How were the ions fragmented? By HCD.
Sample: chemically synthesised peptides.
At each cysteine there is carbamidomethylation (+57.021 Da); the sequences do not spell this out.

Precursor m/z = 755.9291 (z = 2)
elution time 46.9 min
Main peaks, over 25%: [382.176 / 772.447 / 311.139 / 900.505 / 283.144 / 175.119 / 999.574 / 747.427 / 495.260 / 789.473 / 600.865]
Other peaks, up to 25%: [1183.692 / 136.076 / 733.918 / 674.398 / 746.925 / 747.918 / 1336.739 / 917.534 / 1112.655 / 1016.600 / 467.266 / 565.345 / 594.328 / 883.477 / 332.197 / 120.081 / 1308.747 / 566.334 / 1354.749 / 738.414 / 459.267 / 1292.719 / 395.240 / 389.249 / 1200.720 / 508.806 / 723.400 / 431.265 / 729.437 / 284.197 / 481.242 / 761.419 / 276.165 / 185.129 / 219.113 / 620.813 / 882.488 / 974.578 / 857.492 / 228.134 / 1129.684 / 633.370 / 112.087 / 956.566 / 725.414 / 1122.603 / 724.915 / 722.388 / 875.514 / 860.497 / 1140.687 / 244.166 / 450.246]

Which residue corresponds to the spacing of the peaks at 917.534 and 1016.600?
They sit 99.066 apart, and that matches valine (V) (residue mass 99.068).

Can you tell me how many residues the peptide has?
12 residues long.

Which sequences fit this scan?
YFALVQPFRLTR - very high, 99%

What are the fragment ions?
| m/z | ion |
|---|---|
| 175.119 | y1 +R |
| 276.165 | y2 +T |
| 389.249 | y3 +L |
| 789.473 | y6 +PFR |
| 395.240 | y6²⁺ |
| 917.534 | y7 +Q |
| 459.267 | y7²⁺ |
| 1016.600 | y8 +V |
| 508.806 | y8²⁺ |
| 1129.684 | y9 +L |
| 565.345 | y9²⁺ |
| 1200.720 | y10 +A |
| 600.865 | y10²⁺ |
| 674.398 | y11²⁺ +F |
| 311.139 | b2 +YF |
| 382.176 | b3 +A |
| 495.260 | b4 +L |
| 594.328 | b5 +V |
| 722.388 | b6 +Q |
| 1122.603 | b9 +PFR |
| 1336.739 | b11 +LT |
| 772.447 | y6-NH3 |
| 900.505 | y7-NH3 |
| 999.574 | y8-NH3 |
| 1112.655 | y9-NH3 |
| 1183.692 | y10-NH3 |
| 283.144 | a2 |
| 467.266 | a4 |
| 566.334 | a5 |
| 1308.747 | a11 |
| 746.925 | precursor-H2O²⁺ |
| 185.129 | int(AL) |
| 219.113 | int(FA) |
| 228.134 | int(VQ) |
| 284.197 | int(ALV) |
| 332.197 | int(FAL) |
| 431.265 | int(FALV) |
| 112.087 | immonium R-NH3 |
| 120.081 | immonium F |
| 136.076 | immonium Y |

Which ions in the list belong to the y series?
y1, y2, y3, y6, y7, y8, y9, y10 and y11.

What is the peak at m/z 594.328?
For m/z 594.328, the assignment is b5: the first 5 residues (YFALV), charge 1+.